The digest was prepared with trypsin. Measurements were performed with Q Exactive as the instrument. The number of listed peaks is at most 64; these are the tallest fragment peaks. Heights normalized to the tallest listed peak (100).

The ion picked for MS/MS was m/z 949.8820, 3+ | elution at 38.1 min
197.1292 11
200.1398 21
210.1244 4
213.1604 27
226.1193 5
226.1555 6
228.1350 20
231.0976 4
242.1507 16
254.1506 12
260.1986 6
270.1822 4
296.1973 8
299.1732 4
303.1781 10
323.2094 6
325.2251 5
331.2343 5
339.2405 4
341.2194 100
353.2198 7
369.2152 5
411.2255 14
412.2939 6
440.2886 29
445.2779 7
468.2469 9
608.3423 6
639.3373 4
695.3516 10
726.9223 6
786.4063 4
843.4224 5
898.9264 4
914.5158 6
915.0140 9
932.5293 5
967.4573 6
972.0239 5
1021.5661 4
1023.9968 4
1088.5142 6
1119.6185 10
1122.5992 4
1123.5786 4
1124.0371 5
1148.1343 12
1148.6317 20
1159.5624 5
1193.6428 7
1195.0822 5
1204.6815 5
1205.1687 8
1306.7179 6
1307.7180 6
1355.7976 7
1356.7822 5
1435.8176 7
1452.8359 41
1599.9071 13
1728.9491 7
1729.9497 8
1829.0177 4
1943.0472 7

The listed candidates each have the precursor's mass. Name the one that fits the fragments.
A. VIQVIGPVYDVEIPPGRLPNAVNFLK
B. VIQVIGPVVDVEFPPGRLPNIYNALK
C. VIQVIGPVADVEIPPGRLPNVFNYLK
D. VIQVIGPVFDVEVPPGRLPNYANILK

B, that is, VIQVIGPVVDVEFPPGRLPNIYNALK. Compare the matched b and y ions: 8 for A, 20 for B, 8 for C and 12 for D.

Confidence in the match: 0.99
Assignments: {"197.1292": "internal-PV", "200.1398": "internal-QV-CO", "213.1604": "b2", "228.1350": "internal-QV", "242.1507": "internal-IQ", "254.1506": "internal-GPV", "260.1986": "y2", "270.1822": "internal-VIG", "296.1973": "internal-PVV", "299.1732": "internal-NAL", "323.2094": "b3-H2O", "331.2343": "y3", "341.2194": "b3", "353.2198": "internal-GPVV", "411.2255": "internal-PVVD", "412.2939": "a4", "440.2886": "b4", "445.2779": "y4", "608.3423": "y5", "639.3373": "internal-PVVDVE", "726.9223": "y13++", "914.5158": "y16++", "915.0140": "y16++ isotope", "932.5293": "y8", "972.0239": "y17++", "1021.5661": "y18++", "1119.6185": "y20++", "1148.1343": "y21++", "1148.6317": "y21++ isotope", "1204.6815": "y22++", "1355.7976": "y12", "1435.8176": "y13-NH3", "1452.8359": "y13", "1599.9071": "y14", "1728.9491": "y15", "1729.9497": "y15 isotope", "1943.0472": "y17"}